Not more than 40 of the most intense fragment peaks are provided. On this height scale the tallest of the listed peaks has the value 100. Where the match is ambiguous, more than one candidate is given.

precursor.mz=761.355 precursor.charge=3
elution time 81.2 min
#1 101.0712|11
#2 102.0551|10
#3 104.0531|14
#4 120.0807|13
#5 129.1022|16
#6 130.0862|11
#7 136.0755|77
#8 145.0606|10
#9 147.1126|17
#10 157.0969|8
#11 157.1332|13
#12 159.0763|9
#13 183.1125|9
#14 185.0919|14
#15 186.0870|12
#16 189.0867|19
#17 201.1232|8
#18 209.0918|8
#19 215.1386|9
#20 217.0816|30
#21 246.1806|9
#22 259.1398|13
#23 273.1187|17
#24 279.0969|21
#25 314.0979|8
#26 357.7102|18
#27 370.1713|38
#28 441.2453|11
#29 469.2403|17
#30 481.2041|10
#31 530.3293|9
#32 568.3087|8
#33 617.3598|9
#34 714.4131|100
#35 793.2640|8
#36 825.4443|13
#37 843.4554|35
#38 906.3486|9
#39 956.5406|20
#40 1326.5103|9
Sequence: SEMNDTDLYDAAIEPSGQVVK
Chance of being right: 0.99
Could also be: -
Formula: C96H152N24O38S
Calculated monoisotopic mass: 2281.0420 Da
Matched intensity: 84%
Bonds covered: 10 of 20
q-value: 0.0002
Protein: RRM domain-containing protein (Bma-cfim-2, A0A4E9FZZ7)
Organism: Brugia malayi
Measured neutral mass: 2281.043 Da
Residues whose order the peaks leave open: S1-E2, M3-D7, Y9-A12, G17-V19
Explained peaks:
  147.1126 y1
  246.1806 y2
  530.3293 y5
  617.3598 y6
  714.4131 y7
  357.7102 y7^2
  843.4554 y8
  956.5406 y9
  217.0816 b2
  793.2640 b7
  906.3486 b8
  1326.5103 b12
  129.1022 y1-H2O
  130.0862 y1-NH3
  825.4443 y8-H2O
  189.0867 a2
  145.0606 internal SG
  157.0969 internal PS-CO
  185.0919 internal PS
  186.0870 internal GQ
  273.1187 internal SGQ
  279.0969 internal YD
  370.1713 internal PSGQ
  469.2403 internal PSGQV
  568.3087 internal PSGQVV
  101.0712 Q immonium
  102.0551 E immonium
  104.0531 M immonium
  136.0755 Y immonium

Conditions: Sample species: Brugia malayi. Worm lysis in SDS/DTT, FASP trypsin digestion, optional Fbs1-GYR N-glycopeptide enrichment, PNGase F deglycosylation in 18O water; nanoLC C18 (Aurora 25 cm) 180 min gradient, Q Exactive, top-10 stepped-energy HCD, technical triplicates. The sample: material: microfilariae; time: microfilariae; treatment: PNGase F deglycosylation in 18O water; extract: total tryptic peptides (no enrichment). The protease here was trypsin. Run on Q Exactive, fragmented with HCD.